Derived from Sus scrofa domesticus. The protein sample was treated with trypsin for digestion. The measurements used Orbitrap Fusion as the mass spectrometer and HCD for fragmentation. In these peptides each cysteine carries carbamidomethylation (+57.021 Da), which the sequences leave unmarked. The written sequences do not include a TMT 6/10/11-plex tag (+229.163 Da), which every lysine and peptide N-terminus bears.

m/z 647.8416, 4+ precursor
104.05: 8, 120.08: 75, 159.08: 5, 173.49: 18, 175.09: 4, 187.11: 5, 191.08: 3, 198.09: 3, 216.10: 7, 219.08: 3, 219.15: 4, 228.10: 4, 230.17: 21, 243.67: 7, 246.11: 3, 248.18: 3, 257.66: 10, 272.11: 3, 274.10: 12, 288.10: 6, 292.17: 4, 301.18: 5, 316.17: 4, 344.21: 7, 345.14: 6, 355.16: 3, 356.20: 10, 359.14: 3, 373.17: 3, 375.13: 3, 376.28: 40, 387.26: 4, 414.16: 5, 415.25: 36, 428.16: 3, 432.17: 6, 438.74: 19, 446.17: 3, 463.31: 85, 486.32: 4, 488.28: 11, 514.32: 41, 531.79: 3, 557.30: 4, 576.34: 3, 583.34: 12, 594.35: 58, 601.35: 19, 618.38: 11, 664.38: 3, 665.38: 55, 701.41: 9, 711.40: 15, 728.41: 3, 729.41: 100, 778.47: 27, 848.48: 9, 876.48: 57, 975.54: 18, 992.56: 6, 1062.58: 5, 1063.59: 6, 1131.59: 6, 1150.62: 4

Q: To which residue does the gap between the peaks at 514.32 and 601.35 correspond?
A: The residue mass of serine (S) is 87.03, which matches the gap of 87.03.

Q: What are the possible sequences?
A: {"NAVSQFVSSMSASADVLAMSK": "almost certain"}

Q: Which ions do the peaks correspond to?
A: 104.05 M immonium, 120.08 F immonium, 159.08 internal SA, 187.11 internal VS, 191.08 internal SM-CO, 198.09 internal SQ-H2O, 216.10 internal SQ, 219.08 internal SM, 228.10 internal SAS-H2O, 230.17 cleaved tag, 246.11 internal SAS, 274.10 internal SAD, 344.21 b1, 345.14 internal ASAD, 373.17 internal SADV, 376.28 y1, 387.26 a2, 415.25 b2, 463.31 y2, 486.32 a3, 488.28 y7-NH3^2, 514.32 b3, 576.34 y3-H2O, 583.34 b4-H2O, 594.35 y3, 601.35 b4, 665.38 y4, 701.41 a5, 711.40 b5-H2O, 729.41 b5, 778.47 y5, 848.48 a6, 876.48 b6, 975.54 b7, 992.56 y7, 1062.58 b8, 1063.59 y8, 1131.59 b9-H2O, 1150.62 y9

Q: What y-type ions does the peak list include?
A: y1, y2, y3, y4, y5, y7, y8 and y9.

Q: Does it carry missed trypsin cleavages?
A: None present.